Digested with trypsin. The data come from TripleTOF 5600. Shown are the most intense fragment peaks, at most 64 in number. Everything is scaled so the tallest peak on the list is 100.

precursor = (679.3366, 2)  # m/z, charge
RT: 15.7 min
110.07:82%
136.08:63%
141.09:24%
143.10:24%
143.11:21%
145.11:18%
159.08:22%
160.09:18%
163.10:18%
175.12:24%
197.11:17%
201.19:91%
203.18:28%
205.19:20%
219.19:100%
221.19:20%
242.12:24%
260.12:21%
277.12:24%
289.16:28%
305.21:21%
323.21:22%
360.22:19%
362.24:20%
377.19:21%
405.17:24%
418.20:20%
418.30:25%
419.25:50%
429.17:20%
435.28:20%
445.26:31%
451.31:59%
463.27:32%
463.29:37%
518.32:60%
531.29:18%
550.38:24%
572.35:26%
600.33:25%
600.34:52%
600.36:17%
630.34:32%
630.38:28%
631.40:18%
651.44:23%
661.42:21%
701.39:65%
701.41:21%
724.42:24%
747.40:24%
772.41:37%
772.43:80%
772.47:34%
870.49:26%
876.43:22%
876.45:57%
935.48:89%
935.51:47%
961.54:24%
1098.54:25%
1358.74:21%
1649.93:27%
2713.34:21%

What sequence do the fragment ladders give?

Precursor record: m/z 679.3366 | charge 2+ | neutral mass 1356.659 Da.

y series | from C-terminus | start H2O + H+ (19.018):
y1 175.12: +156.10 = R
y2 289.16: +114.04 = N
y3 418.20: +129.04 = E
y4 531.29: +113.09 = L/I
y6 701.39: +170.10 = maybe A + V, or G + L/I; order not shown
y7 772.43: +71.04 = A
y8 935.48: +163.05 = Y
y9 1098.54: +163.06 = Y
End of the y ladder to MH+: 259.13 = a gap, not read here

The b ions, taken from the N-terminus, build up from a proton (1.007):
b2 159.08: +158.07 = maybe A + S, or G + T; order not shown
b3 260.12: +101.04 = T

These singly charged ions give only part of the sequence: [gap 158.07]TYYA[gap 170.10]LENR. Read L as L or I.

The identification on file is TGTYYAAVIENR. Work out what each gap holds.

TG accounts for the 158.07 gap (calc. 158.069).
AV accounts for the 170.10 gap (calc. 170.106).
Total: 1356.667 Da calculated, 1356.659 Da from the precursor.

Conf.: 0.99
Interpreted peaks:
136.08 immonium Y
159.08 b2
175.12 y1
242.12 b3-H2O
260.12 b3
289.16 y2
405.17 b4-H2O
418.20 y3
531.29 y4
701.39 y6
772.43 y7
935.48 y8
1098.54 y9